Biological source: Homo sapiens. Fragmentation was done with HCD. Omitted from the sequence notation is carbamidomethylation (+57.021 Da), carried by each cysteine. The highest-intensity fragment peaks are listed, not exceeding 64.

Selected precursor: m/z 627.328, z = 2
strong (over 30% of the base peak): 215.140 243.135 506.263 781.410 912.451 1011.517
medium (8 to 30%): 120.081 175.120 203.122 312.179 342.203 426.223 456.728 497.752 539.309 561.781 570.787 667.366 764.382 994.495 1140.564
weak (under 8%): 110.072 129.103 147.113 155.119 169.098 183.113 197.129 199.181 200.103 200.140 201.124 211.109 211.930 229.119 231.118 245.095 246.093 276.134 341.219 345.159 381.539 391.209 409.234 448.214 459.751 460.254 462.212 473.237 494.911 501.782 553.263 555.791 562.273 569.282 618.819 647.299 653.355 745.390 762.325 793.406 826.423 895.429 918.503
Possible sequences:
  IEVMNQLNHR	99%
Elemental formula: C52H88N18O16S
Calculated monoisotopic mass: 1252.6346 Da
Matched intensity: 88%
Backbone bonds with an ion: 9 of 9
Organism: Homo sapiens
Neutral mass: 1252.641 Da
Ion assignments: imm. H at 110.072, y1 at 175.120, internal EV-CO at 201.124, internal VM-CO at 203.122, internal EV-H2O at 211.109, a2 at 215.140, internal EV at 229.119, internal VM at 231.118, b2 at 243.135, internal MN at 246.093, y2 at 312.179, b3 at 342.203, internal VMN at 345.159, y6^2 at 391.209, y3 at 426.223, y7-NH3^2 at 448.214, y7^2 at 456.728, y8-NH3^2 at 497.752, y8^2 at 506.263, y4 at 539.309, y9-H2O^2 at 561.781, y9-NH3^2 at 562.273, b5-H2O at 569.282, y9^2 at 570.787, precursor-NH3^2 at 618.819, y5 at 667.366, y6-NH3 at 764.382, y6 at 781.410, y7-NH3 at 895.429, y7 at 912.451, y8-NH3 at 994.495, y8 at 1011.517, y9 at 1140.564